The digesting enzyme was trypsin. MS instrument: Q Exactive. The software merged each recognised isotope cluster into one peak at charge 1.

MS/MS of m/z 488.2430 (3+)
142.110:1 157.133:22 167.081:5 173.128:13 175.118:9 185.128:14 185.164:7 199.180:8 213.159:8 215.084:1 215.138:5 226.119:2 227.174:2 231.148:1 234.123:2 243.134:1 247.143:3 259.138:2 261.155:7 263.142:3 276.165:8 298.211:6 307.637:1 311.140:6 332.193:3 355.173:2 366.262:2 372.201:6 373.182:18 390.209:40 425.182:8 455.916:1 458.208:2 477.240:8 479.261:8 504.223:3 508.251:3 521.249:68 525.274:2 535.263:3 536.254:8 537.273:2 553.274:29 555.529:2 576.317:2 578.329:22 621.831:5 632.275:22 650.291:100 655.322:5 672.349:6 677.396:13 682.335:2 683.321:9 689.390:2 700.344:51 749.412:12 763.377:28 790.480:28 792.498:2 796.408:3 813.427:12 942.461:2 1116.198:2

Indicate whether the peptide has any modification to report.
No.

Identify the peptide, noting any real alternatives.
  KNFYFLEMNTR	99%

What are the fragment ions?
175.118 = y1; 276.165 = y2; 521.249 = y4; 650.291 = y5; 763.377 = y6; 390.209 = b3; 553.274 = b4; 700.344 = b5; 813.427 = b6; 942.461 = b7; 259.138 = y2-17; 504.223 = y4-17; 632.275 = y5-18; 226.119 = b2-17; 372.201 = b3-18; 373.182 = b3-17; 535.263 = b4-18; 536.254 = b4-17; 682.335 = b5-18; 683.321 = b5-17; 796.408 = b6-17; 672.349 = a5; 215.138 = int. LE-28; 243.134 = int. LE; 311.140 = int. FY; 425.182 = int. NFY; 458.208 = int. FYF

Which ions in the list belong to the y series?
y1, y2, y4, y5 and y6.